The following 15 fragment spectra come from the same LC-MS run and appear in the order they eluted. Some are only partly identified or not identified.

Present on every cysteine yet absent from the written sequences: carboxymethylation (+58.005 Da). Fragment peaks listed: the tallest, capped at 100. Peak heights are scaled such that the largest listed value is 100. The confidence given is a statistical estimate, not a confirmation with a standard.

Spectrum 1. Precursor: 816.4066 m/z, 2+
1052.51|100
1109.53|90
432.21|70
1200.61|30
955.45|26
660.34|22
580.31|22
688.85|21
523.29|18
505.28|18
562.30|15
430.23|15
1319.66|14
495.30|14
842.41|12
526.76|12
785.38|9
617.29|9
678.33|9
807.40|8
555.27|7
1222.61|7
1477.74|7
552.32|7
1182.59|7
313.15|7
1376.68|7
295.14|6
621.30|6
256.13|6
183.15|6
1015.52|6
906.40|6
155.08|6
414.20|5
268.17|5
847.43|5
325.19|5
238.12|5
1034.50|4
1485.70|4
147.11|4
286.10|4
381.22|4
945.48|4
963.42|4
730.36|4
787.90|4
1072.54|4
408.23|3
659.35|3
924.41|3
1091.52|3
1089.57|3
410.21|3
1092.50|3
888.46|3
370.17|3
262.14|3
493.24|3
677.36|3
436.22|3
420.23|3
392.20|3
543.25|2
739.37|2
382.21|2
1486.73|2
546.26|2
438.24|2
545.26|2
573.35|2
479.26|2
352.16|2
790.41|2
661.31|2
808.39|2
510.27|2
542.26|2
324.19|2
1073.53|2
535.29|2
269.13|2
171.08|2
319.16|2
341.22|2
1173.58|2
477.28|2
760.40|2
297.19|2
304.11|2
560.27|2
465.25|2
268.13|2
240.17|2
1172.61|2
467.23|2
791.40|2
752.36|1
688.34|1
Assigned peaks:
1052.51 → y11
1109.53 → y12
432.21 → y4
1200.61 → b14
955.45 → y10
660.34 → y14^2
580.31 → b7
688.85 → y15^2
523.29 → b6
505.28 → b6-18
562.30 → b7-18
1319.66 → y14
495.30 → a6
842.41 → y9
526.76 → y11^2
785.38 → y8
617.29 → y6
807.40 → p-18^2
555.27 → y12^2
1222.61 → y13
1477.74 → y16
552.32 → a7
1182.59 → b14-18
313.15 → b4
1376.68 → y15
295.14 → b4-18
256.13 → b3
1015.52 → b12
155.08 → b2
414.20 → y4-18
268.17 → internal-GPI
847.43 → b10
325.19 → internal-GPIG
238.12 → b3-18
1034.50 → y11-18
1485.70 → b17
147.11 → y1
286.10 → internal-P(ox)GD
381.22 → internal-IGPP(ox)
730.36 → y16-18^2
787.90 → y17^2
1072.54 → b13
659.35 → b8-18
1091.52 → y12-18
410.21 → b5
1092.50 → y12-17
370.17 → internal-AGQP(ox)
262.14 → y2
493.24 → internal-PP(ox)GPAG
677.36 → b8
436.22 → internal-PP(ox)GPA
392.20 → b5-18
543.25 → y5-17
739.37 → y16^2
382.21 → a5
546.26 → y12-18^2
790.41 → b9
542.26 → y5-18
535.29 → internal-PIGPP(ox)G
171.08 → internal-P(ox)G
319.16 → y3
560.27 → y5
268.13 → internal-GPP(ox)
1172.61 → a14
467.23 → internal-PAGQP(ox)
688.34 → y7
Likeliest peptide: GPTGPIGPP(ox)GPAGQP(ox)GDK [good]
Intensity explained: 87%
Cleavages seen: 17 of 17

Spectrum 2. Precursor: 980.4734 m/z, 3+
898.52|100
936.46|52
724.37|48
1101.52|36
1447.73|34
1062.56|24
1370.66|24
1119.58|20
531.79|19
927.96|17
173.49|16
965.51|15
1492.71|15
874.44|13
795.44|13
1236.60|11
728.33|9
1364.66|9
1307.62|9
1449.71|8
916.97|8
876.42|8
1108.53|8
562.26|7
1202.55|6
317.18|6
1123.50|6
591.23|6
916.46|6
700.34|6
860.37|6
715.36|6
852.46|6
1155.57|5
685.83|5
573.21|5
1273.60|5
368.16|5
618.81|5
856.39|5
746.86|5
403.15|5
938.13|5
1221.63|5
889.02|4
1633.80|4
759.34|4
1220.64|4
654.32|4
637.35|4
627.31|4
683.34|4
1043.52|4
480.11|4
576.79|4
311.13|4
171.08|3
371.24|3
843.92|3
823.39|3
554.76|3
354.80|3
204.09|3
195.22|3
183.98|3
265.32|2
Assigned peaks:
724.37 → y16^2
1447.73 → y16
1062.56 → y11
1119.58 → y12
531.79 → y11^2
965.51 → y10
1492.71 → b17
795.44 → y8
1236.60 → b14
1364.66 → b16
1307.62 → b15
562.26 → b13^2
1123.50 → b13
715.36 → y16-18^2
852.46 → y9
1155.57 → y26-17^2
618.81 → b14^2
856.39 → b10
746.86 → b17^2
1221.63 → y13 13C
1220.64 → y13
654.32 → b15^2
843.92 → y19-17^2
823.39 → b19-17^2
Likeliest peptide: GAP(ox)GEKGEGGPP(ox)GIAGQP(ox)GGTGPP(ox)GPP(ox)GPQGVK [speculative]

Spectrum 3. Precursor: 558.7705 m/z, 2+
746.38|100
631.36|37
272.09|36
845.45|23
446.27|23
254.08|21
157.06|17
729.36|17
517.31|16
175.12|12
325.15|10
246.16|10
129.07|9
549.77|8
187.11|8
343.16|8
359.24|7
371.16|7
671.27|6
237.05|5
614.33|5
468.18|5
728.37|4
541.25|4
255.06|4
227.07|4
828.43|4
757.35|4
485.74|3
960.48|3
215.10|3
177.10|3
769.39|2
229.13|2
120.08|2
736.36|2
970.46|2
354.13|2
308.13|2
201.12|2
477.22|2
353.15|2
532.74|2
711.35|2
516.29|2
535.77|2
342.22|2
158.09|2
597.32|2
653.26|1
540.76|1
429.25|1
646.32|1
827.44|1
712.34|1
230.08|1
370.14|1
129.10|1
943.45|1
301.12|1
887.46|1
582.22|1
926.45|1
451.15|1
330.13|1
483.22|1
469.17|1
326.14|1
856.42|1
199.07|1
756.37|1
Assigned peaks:
746.38 → y7
631.36 → y6
272.09 → b2
845.45 → y8
446.27 → y4
254.08 → b2-18
157.06 → b1
729.36 → y7-17
517.31 → y5
175.12 → y1
246.16 → y2
129.07 → a1
549.77 → p-18^2
187.11 → internal-DV-28
343.16 → a3
359.24 → y3
371.16 → b3
671.27 → b6
614.33 → y6-17
468.18 → b4-18
728.37 → y7-18
255.06 → b2-17
828.43 → y8-17
960.48 → y9
215.10 → internal-DV
229.13 → y2-17
354.13 → b3-17
201.12 → internal-SL
353.15 → b3-18
342.22 → y3-17
158.09 → y1-17
653.26 → b6-18
429.25 → y4-17
827.44 → y8-18
230.08 → internal-DN
943.45 → y9-17
301.12 → internal-DNA
582.22 → b5-18
330.13 → internal-DVD
Likeliest peptide: (fo)-QDVDNASLAR [good]
Intensity explained: 86%
Cleavages seen: 9 of 9

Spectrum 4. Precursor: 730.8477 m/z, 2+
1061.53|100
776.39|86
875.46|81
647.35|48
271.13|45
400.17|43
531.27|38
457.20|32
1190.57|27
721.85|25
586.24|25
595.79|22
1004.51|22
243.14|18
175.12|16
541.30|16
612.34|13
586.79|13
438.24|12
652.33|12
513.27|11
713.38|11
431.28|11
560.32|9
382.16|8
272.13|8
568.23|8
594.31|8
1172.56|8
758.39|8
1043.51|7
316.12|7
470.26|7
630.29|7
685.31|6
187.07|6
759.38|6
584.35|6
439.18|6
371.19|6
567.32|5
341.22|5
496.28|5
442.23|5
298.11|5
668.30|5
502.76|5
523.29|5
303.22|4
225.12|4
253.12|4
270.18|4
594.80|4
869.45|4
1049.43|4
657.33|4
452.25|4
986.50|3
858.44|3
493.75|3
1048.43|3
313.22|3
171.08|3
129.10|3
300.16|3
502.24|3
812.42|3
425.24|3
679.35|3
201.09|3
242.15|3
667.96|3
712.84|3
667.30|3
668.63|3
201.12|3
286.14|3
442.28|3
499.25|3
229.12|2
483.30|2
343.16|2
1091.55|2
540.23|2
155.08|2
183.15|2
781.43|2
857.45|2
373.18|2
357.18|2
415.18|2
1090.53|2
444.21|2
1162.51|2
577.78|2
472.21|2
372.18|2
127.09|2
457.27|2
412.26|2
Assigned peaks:
1061.53 → y9
776.39 → y6
875.46 → y7
647.35 → y5
271.13 → b2
400.17 → b3
531.27 → y9^2
457.20 → b4
1190.57 → y10
721.85 → p-18^2
586.24 → b5
595.79 → y10^2
1004.51 → y8
243.14 → a2
175.12 → y1
586.79 → y10-18^2
438.24 → y7^2
652.33 → y11^2
431.28 → y3
560.32 → y4
382.16 → b3-18
568.23 → b5-18
1172.56 → y10-18
758.39 → y6-18
1043.51 → y9-18
316.12 → internal-EGE
685.31 → b6
187.07 → internal-EG
759.38 → y6-17
439.18 → b4-18
298.11 → internal-EGE-18
502.76 → y8^2
303.22 → y2
253.12 → b2-18
986.50 → y8-18
858.44 → y7-17
493.75 → y8-18^2
300.16 → internal-LEG
667.30 → b6-18
201.12 → internal-EV-28
286.14 → internal-GEV
229.12 → internal-EV
857.45 → y7-18
415.18 → internal-EGEV
372.18 → a3
Likeliest peptide: (fo)-ELEGEVESEQKR [good]
Intensity explained: 78%
Cleavages seen: 11 of 11

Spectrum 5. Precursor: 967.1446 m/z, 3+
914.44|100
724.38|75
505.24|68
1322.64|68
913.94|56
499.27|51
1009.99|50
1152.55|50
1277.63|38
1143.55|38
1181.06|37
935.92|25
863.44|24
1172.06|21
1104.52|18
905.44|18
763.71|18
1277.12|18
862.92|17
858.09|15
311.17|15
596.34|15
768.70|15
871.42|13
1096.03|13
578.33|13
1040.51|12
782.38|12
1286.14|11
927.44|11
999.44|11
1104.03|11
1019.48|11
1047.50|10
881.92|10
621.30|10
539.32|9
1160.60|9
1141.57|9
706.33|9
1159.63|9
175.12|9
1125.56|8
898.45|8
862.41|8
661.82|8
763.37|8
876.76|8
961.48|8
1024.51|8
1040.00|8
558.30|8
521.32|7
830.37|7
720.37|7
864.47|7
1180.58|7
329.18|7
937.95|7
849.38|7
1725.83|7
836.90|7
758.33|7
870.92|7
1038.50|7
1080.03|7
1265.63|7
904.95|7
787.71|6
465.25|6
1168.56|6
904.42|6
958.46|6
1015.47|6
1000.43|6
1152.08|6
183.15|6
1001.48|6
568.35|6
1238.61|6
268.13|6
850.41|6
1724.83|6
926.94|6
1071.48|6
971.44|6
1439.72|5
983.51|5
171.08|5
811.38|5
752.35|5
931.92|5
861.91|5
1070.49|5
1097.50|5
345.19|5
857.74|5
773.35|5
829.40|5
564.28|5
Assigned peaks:
1009.99 → y23-18^2
1152.55 → y26^2
1277.63 → y29-17^2
1143.55 → y26-18^2
1181.06 → y27^2
1172.06 → y27-18^2
1104.52 → y25^2 13C
1277.12 → y29-18^2
862.92 → y19^2
311.17 → b4-18
596.34 → b7
578.33 → b7-18
1286.14 → y29^2
927.44 → y21^2 13C
1104.03 → y25^2
1047.50 → y24^2
539.32 → b6
175.12 → y1
1125.56 → y13
898.45 → y20^2
876.76 → y30^3
961.48 → p-17^3
1024.51 → y12
558.30 → y6
521.32 → b6-18
720.37 → y16^2
329.18 → b4
1725.83 → y19 13C
1038.50 → y24-18^2
958.46 → b22-17^2
568.35 → a7
268.13 → internal-GPP(ox)
1724.83 → y19
926.94 → y21^2
1439.72 → y16
Likeliest peptide: GLTGPIGPP(ox)GP(ox)AGAP(ox)GDKGETGPSGPAGPTGAR [speculative]; GLTGPIGP(ox)P(ox)GPAGAP(ox)GDKGETGPSGPAGPTGAR [speculative]
These differ only in where the modification sits.

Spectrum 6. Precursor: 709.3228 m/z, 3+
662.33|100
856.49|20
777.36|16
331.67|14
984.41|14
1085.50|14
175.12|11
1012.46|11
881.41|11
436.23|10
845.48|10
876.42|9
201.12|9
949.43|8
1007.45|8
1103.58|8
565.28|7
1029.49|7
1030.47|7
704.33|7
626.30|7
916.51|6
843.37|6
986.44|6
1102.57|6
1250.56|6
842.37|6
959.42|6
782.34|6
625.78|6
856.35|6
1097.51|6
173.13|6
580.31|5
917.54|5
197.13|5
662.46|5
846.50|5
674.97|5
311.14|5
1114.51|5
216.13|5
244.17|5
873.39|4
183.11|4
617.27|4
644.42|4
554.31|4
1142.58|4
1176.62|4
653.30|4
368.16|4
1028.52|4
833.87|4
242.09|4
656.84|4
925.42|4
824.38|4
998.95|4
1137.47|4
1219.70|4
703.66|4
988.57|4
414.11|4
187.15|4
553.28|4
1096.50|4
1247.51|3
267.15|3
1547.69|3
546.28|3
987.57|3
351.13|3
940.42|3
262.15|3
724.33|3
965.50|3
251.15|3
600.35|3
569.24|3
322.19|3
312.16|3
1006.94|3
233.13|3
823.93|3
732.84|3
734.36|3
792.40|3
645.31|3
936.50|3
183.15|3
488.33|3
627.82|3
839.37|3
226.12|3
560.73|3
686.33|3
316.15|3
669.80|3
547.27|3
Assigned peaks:
662.33 → y5
777.36 → y6
331.67 → y5^2
984.41 → b8
175.12 → y1
1012.46 → y8-17
436.23 → y3
876.42 → y7
201.12 → b2
565.28 → y4
1029.49 → y8
1250.56 → b10
842.37 → y13^2
625.78 → b10^2
856.35 → b7
1097.51 → b9
173.13 → a2
580.31 → b5
183.11 → b2-18
617.27 → b10-17^2
1142.58 → y9
368.16 → internal-H(ox)VD
703.66 → p-17^3
414.11 → internal-HCD
267.15 → internal-LH(ox)
251.15 → internal-LH
322.19 → y2
312.16 → b3-18
1006.94 → y16^2
732.84 → b12^2
645.31 → y5-17
547.27 → y4-18
Likeliest peptide: LSELHCDQLH(ox)VDPENFR [good]
Intensity explained: 48%
Cleavages seen: 14 of 16

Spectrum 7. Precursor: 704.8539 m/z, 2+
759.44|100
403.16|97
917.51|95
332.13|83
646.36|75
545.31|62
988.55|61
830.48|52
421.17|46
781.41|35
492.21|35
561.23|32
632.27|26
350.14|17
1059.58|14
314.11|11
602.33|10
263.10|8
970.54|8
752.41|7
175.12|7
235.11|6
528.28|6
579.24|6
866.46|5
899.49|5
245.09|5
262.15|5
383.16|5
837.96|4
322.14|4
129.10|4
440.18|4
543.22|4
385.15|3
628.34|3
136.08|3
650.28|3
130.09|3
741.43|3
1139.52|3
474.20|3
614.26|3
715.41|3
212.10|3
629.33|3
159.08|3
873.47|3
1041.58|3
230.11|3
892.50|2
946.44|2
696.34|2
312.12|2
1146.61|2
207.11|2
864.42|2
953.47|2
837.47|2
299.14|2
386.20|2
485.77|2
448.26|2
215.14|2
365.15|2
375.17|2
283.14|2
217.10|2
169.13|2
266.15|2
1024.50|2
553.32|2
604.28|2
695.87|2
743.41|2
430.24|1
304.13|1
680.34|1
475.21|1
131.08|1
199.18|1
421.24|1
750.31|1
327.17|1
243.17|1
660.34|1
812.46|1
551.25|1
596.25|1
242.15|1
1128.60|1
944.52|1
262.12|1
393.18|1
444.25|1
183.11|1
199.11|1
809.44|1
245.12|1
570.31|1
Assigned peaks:
759.44 → y7
403.16 → b4-18
917.51 → y9
332.13 → b3-18
646.36 → y6
545.31 → y5
988.55 → y10
830.48 → y8
421.17 → b4
492.21 → b5
561.23 → b6-18
632.27 → b7-18
350.14 → b3
1059.58 → y11
263.10 → b2
970.54 → y10-18
175.12 → y1
235.11 → a2
528.28 → y5-17
579.24 → b6
899.49 → y9-18
245.09 → b2-18
262.15 → y2
322.14 → a3
628.34 → y6-18
650.28 → b7
741.43 → y7-18
474.20 → b5-18
212.10 → internal-SAA-18
629.33 → y6-17
159.08 → internal-SA
1041.58 → y11-18
230.11 → internal-SAA
864.42 → b9
485.77 → y10-18^2
448.26 → y4
215.14 → internal-IT
430.24 → y4-18
131.08 → internal-SA-28
812.46 → y8-18
551.25 → a6
1128.60 → y12-18
199.11 → internal-TP
Likeliest peptide: (fo)-SFSAASAITPSVSR [good]
Intensity explained: 84%
Cleavages seen: 11 of 13

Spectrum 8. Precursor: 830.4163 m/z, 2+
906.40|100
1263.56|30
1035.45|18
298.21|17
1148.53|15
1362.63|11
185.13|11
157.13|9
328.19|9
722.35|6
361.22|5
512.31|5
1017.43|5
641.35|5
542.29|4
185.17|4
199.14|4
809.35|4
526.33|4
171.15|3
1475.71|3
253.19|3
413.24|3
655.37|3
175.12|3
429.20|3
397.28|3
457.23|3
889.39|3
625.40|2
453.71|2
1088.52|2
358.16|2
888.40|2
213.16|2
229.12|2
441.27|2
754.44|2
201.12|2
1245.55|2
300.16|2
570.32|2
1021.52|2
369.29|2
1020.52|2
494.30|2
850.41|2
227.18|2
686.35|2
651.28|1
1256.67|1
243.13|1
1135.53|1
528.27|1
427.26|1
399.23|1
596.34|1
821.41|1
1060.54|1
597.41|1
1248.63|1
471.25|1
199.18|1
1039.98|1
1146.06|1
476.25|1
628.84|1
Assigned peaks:
906.40 → y8
1263.56 → y11
1035.45 → y9
298.21 → b3
1148.53 → y10
1362.63 → y12
185.13 → b2
157.13 → a2
328.19 → internal-LVD
361.22 → y3
512.31 → b5
1017.43 → y9-18
185.17 → internal-LV-28
809.35 → y7
1475.71 → y13
175.12 → y1
397.28 → b4
457.23 → internal-VDLE
889.39 → y8-17
625.40 → b6
453.71 → y8^2
358.16 → internal-DLE
888.40 → y8-18
213.16 → internal-LV
229.12 → internal-DL
441.27 → internal-ILVD
754.44 → b7
201.12 → internal-DL-28
1245.55 → y11-18
369.29 → a4
494.30 → b5-18
227.18 → internal-IL
243.13 → internal-LE
821.41 → p-18^2
199.18 → internal-IL-28
476.25 → y4
Likeliest peptide: AILVDLEPGT(fo)M(ox)DSVR [tentative]; AILVDLEP(ox)GT(fo)MDSVR [speculative]
These differ only in where the modification sits.

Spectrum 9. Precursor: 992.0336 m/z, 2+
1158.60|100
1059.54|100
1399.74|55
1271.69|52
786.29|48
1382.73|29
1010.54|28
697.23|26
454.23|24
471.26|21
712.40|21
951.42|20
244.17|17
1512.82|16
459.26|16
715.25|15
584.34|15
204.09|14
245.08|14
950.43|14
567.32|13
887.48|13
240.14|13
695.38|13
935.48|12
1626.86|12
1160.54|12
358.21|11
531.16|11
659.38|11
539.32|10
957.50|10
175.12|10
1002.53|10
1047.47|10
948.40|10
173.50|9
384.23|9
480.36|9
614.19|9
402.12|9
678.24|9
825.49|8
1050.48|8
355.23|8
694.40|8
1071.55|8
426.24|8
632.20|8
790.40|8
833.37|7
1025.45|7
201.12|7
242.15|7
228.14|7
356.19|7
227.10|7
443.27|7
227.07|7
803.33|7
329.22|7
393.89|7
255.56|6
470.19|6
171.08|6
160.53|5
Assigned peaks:
1158.60 → y11
1059.54 → y10
1399.74 → y13
1271.69 → y12
1382.73 → y13-17
454.23 → b5-17
471.26 → b5
712.40 → b7
244.17 → y2
1512.82 → y14
459.26 → y4
584.34 → b6
567.32 → b6-17
887.48 → y8
240.14 → b3-18
695.38 → b7-17
1626.86 → y15
358.21 → y3
659.38 → y6
384.23 → internal-GVNI
825.49 → b8
355.23 → internal-IQI
694.40 → b7-18
201.12 → b2
242.15 → internal-IQ
228.14 → internal-NI
356.19 → internal-NIQ
Likeliest peptide: LSGVNIQIVGDDLTVTNPK [good]
Intensity explained: 58%
Cleavages seen: 12 of 18

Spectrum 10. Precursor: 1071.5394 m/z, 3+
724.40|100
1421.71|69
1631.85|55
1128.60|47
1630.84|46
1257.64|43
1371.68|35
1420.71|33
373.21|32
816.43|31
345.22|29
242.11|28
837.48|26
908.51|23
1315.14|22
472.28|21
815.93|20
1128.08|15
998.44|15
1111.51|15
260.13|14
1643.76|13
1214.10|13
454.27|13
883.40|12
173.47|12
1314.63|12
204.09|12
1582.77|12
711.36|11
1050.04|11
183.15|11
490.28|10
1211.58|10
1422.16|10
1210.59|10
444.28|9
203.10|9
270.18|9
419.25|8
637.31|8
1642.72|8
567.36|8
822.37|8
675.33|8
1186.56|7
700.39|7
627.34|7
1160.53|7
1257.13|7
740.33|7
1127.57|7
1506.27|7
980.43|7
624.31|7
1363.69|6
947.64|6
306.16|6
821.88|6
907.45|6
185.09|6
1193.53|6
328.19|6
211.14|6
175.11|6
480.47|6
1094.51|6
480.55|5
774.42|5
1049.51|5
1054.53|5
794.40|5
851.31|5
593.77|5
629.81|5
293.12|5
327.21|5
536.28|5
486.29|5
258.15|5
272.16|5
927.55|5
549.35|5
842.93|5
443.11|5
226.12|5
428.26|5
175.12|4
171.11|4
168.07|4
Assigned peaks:
724.40 → y6
1631.85 → y14 13C
1128.60 → y10
1630.84 → y14
1257.64 → y11
1420.71 → y12
373.21 → b4
816.43 → y14^2 13C
345.22 → a4
242.11 → b3-18
837.48 → y7
908.51 → y8
1315.14 → y24^2 13C
472.28 → b5
815.93 → y14^2
1128.08 → y20^2 13C
260.13 → b3
454.27 → b5-18
1314.63 → y24^2
1582.77 → b16
183.15 → internal-PI-28
490.28 → y4
444.28 → a5
203.10 → b2
270.18 → internal-GIV
419.25 → y3
567.36 → b6-18
700.39 → b7
627.34 → y5
1257.13 → y23^2
1127.57 → y20^2
306.16 → y2
185.09 → b2-18
328.19 → internal-VLD
211.14 → internal-PI
175.11 → a2
1049.51 → y18^2
1054.53 → y9-17
293.12 → internal-YE
258.15 → internal-GVT
272.16 → internal-TGI
175.12 → y1
171.11 → internal-GI
Likeliest peptide: TTGIVLDSGDGVTH(ox)NVPIYEGYALPHAIMR [fair]

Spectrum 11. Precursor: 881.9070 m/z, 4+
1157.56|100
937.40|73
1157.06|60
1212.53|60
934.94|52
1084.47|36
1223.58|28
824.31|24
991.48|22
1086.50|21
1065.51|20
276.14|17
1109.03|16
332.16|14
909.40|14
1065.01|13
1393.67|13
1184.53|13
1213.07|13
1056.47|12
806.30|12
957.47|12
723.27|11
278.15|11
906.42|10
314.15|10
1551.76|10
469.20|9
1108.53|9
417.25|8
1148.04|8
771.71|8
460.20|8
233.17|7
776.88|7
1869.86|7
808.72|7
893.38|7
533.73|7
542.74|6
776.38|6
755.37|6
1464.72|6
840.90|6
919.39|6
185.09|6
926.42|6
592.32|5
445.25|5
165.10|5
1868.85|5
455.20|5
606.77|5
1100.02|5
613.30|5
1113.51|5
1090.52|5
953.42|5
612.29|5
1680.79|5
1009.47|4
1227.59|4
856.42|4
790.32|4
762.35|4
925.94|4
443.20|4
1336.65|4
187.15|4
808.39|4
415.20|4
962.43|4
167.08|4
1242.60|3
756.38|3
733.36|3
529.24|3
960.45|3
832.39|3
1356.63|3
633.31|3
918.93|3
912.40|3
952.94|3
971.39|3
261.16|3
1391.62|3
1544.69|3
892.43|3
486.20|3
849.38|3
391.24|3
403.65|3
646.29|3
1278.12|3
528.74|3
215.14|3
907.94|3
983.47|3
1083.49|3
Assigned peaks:
934.94 → y17^2
1223.58 → y10
991.48 → y18^2
1086.50 → b19-17^2
1065.51 → y19^2 13C
1109.03 → y20^2 13C
332.16 → internal-SIM
1065.01 → y19^2
1393.67 → y12
957.47 → y8
278.15 → y2
906.42 → y16^2
1551.76 → y14
1108.53 → y20^2
776.88 → y14^2 13C
1869.86 → y17 13C
776.38 → y14^2
755.37 → y6
1464.72 → y13
840.90 → y15^2
926.42 → y17-17^2
592.32 → y5
1868.85 → y17
1100.02 → y20-17^2
612.29 → y10^2
1680.79 → y15
856.42 → y7
790.32 → b6-18
925.94 → y17-18^2
1336.65 → y11
832.39 → y15-17^2
391.24 → y3
646.29 → b10-18^2
Likeliest peptide: FRCP(ox)ETLFQP(ox)SFIGMESAGIHETTYNSIMK [tentative]

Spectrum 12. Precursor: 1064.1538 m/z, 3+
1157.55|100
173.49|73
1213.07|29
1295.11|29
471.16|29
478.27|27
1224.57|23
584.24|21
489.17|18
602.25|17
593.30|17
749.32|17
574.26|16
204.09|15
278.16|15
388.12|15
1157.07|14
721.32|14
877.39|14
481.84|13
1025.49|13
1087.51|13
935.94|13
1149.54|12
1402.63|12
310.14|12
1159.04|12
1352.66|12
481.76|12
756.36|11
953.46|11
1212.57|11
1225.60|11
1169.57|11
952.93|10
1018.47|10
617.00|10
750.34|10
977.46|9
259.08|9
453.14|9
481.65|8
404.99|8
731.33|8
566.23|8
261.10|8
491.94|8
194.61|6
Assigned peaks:
1157.55 → y21^2
1213.07 → y22-17^2
1295.11 → y23^2
471.16 → b4-18
478.27 → y4
1224.57 → y10
584.24 → b5-18
489.17 → b4
602.25 → b5
593.30 → y5
749.32 → b6
574.26 → a5
278.16 → y2
388.12 → b3
877.39 → b7
1087.51 → y9
1159.04 → b21-17^2
756.36 → y6
1212.57 → y22-18^2
259.08 → b2
Likeliest peptide: CPETLFQPSFIGMESAGIHETTYN(deam)SIMK [good]
Intensity explained: 55%
Cleavages seen: 12 of 27

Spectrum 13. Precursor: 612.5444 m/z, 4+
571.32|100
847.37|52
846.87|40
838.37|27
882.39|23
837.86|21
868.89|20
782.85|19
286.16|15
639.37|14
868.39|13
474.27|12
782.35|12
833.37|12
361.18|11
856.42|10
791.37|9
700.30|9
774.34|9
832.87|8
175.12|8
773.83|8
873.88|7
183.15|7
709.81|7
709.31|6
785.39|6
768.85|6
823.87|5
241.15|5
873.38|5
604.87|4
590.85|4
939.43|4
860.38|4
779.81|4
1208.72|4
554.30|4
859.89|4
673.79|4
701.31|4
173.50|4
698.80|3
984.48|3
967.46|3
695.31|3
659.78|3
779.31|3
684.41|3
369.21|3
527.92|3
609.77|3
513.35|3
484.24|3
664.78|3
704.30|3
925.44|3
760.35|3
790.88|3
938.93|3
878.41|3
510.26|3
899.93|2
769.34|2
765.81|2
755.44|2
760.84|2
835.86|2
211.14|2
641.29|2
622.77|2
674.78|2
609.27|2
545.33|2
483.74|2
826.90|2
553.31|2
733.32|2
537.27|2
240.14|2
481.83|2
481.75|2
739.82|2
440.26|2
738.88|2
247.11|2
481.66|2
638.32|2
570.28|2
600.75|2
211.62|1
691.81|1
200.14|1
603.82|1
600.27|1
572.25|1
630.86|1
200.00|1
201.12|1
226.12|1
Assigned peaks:
571.32 → y5
286.16 → y5^2
474.27 → y4
361.18 → y3
175.12 → y1
554.30 → y5-17
684.41 → y6
790.88 → y14^2
899.93 → y16^2
755.44 → y7
553.31 → y5-18
Likeliest peptide: EGVYTVFAPTNEAFQALPLGER plus a calcium ion in place of two protons (+37.947 Da), site not determined [tentative]

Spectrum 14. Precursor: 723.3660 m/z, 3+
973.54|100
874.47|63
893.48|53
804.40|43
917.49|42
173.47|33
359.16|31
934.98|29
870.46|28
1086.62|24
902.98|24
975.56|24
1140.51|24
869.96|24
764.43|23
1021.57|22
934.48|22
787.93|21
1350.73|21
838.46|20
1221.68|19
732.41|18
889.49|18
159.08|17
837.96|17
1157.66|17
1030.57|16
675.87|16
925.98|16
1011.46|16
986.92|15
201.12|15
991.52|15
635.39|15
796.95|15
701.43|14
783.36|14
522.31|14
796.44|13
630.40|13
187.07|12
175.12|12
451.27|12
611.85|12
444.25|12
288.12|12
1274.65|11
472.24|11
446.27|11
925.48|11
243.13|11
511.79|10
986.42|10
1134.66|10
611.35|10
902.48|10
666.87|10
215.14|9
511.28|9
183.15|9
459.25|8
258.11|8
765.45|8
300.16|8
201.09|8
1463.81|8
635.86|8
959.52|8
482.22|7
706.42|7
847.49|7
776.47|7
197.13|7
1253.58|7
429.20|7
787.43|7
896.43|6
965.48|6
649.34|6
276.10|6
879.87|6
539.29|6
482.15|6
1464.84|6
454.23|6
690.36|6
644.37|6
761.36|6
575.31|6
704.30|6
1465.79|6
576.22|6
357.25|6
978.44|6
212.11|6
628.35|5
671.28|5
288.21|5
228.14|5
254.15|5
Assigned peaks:
893.48 → y7
934.98 → y15^2 13C
870.46 → y14^2 13C
902.98 → y15-64^2 13C
869.96 → y14^2
764.43 → y6
1021.57 → y8
934.48 → y15^2
787.93 → y13-17^2
1350.73 → y11
838.46 → y14-64^2 13C
1221.68 → y10
732.41 → y12^2
159.08 → a2
837.96 → y14-64^2
675.87 → y11^2
925.98 → y15-17^2
635.39 → y5
796.95 → y13^2 13C
522.31 → y4
796.44 → y13^2
187.07 → b2
175.12 → y1
451.27 → y3
611.85 → y10^2 13C
1274.65 → b11
925.48 → y15-18^2
511.79 → y8^2 13C
1134.66 → y9
611.35 → y10^2
902.48 → y15-64^2
666.87 → y11-18^2
511.28 → y8^2
300.16 → b3
1463.81 → y12
429.20 → b4
787.43 → y13-18^2
704.30 → b6
288.21 → y2
Likeliest peptide: ADLEM(ox)QIESLKEELAYLR selected as M+1 [fair]; ADLEM(ox)Q(deam)IESLKEELAYLR [speculative]
A deamidated peptide is hard to tell from a heavier isotope of the unmodified one.

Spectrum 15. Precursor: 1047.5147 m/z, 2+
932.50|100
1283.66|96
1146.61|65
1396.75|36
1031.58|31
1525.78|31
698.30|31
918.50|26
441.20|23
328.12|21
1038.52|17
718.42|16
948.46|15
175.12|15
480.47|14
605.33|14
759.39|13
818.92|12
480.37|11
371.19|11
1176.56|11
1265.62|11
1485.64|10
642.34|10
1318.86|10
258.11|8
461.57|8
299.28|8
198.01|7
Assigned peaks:
932.50 → y16^2
1283.66 → y11
1146.61 → y10
1396.75 → y12
1031.58 → y9
1525.78 → y13
698.30 → b6
918.50 → y8
441.20 → b4
328.12 → b3
1038.52 → p-18^2
718.42 → y6
948.46 → b8
175.12 → y1
605.33 → y5
818.92 → y14-17^2
371.19 → internal-IQE
1176.56 → b10
642.34 → y11^2
258.11 → internal-QE
Likeliest peptide: (fo)-SDPIQELHDLAEITTLDR [fair]; S(fo)DPIQELHDLAEITTLDR [speculative]
These differ only in where the modification sits.

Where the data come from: Sample origin: Sus scrofa. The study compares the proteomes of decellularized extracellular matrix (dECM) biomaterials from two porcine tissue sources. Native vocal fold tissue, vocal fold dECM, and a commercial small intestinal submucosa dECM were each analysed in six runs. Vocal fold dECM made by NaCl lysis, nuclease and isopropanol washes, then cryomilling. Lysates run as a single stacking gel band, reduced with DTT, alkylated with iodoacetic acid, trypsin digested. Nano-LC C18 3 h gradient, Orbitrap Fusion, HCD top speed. Recorded for this sample: material: vocal fold; treatment: decellularized. enzyme=trypsin. Mass spectrometer used: Orbitrap Fusion.